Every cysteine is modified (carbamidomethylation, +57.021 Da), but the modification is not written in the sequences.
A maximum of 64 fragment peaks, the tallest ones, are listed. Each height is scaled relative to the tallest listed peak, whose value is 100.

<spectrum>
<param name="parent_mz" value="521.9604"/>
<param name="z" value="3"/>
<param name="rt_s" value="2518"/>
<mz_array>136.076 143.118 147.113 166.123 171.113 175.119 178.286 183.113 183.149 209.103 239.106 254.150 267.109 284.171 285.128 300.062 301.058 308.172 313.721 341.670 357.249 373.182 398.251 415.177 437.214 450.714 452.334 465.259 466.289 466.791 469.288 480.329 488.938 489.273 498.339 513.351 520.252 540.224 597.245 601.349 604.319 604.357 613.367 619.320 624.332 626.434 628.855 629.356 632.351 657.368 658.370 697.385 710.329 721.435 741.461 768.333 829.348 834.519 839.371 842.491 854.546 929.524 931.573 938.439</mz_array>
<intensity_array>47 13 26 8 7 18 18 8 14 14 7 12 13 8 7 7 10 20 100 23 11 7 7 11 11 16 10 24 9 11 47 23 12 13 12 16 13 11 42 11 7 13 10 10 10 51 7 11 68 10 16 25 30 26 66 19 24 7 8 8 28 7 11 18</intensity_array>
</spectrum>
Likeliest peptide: VAHECILDIRPLK, almost certain, 99%
Modifications: only the fixed ones
Theoretical neutral mass: 1562.8603 Da
Share of listed intensity explained: 50%
Backbone bonds with an ion: 11 of 12
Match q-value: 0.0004
Organism: Escherichia coli
Measured neutral mass: 1562.859 Da
Residues whose order the peaks leave open: P11-L12
Interpreted peaks: 313.721 y5++, 741.461 y6, 626.434 y5, 597.245 b5, 710.329 b6, 854.546 y7, 147.113 y1, 697.385 y11++, 465.259 y11+++, 480.329 int(IRPL), 308.172 b3, 938.439 b8, 513.351 y4, 209.103 int(AH), 489.273 y12+++ 13C, 267.109 int(HE), 143.118 a2, 488.938 y12+++, 540.224 int(HECI), 437.214 b4, 357.249 y3, 629.356 y10++ 13C, 171.113 b2, 628.855 y10++, 604.319 b10++

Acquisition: Organism: Escherichia coli. The study develops and validates false-discovery-rate estimation for protein-protein interactions identified by crosslinking mass spectrometry in E. coli. In this dataset, complexes affinity-purified from E. coli K12 strains with endogenously SPA-tagged RpoB, NusG or YacL were crosslinked with the photoactivatable crosslinker sulfo-SDA. Crosslinked peptides were separated by size exclusion and acquired per fraction in duplicate injections to map the binding site of YacL on RNA polymerase. Sample details: run type: fraction series; strain: K12; material: affinity pull-down eluate from cell lysate; genotype: SPA-tagged nusG; treatment: anti-FLAG pull-down, bait NusG; extract: sulfo-SDA crosslinked tryptic peptides, peptide size exclusion fraction; fraction: SEC fraction 10. Protease used: trypsin. The instrument was Orbitrap Fusion Lumos.